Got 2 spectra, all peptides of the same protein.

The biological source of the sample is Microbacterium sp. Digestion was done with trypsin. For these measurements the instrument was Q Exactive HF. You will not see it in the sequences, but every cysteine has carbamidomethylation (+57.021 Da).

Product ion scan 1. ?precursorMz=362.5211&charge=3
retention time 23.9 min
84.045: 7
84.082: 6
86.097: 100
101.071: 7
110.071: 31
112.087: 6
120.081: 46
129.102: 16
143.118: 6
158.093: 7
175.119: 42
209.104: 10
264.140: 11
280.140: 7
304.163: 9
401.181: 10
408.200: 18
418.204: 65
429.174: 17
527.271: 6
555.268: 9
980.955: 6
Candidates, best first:
1) AAHQFLNER (high)
Identified fragments: Imm-L/I 86.097 | y3 418.204 | Imm-F 120.081 | y1 175.119 | Imm-H 110.071 | b4 408.200 | y3-NH3 401.181 | int AH 209.104 | b5 555.268 | y2 304.163 | Imm-Q 101.071 | Imm-E-H2O 84.045 | y1-NH3 158.093 | b3 280.140 | a5 527.271 | Imm-R-NH3 112.087

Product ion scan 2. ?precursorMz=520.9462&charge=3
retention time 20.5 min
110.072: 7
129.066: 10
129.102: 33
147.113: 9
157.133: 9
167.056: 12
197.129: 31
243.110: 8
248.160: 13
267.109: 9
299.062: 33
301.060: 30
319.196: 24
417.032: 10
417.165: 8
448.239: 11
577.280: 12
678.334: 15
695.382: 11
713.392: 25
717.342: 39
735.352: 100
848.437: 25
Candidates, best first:
1) VKNQATAIGTEEATK (high)
Identified fragments: y7 735.352 | y7-H2O 717.342 | y1-H2O 129.102 | y8 848.437 | b7 713.392 | y3 319.196 | y6 678.334 | y2 248.160 | y5 577.280 | y4 448.239 | b7-H2O 695.382 | y1 147.113 | int NQ 243.110

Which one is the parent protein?
Type I restriction enzyme HsdR N-terminal domain-containing protein (PWF71_01115, A0AAJ5VBS8, Microbacterium maritypicum).

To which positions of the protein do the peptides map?
VKNQATAIGTEEATK (14-28), AAHQFLNER (219-227).

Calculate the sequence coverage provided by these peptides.
Coverage: 24 of 361 residues, 7%.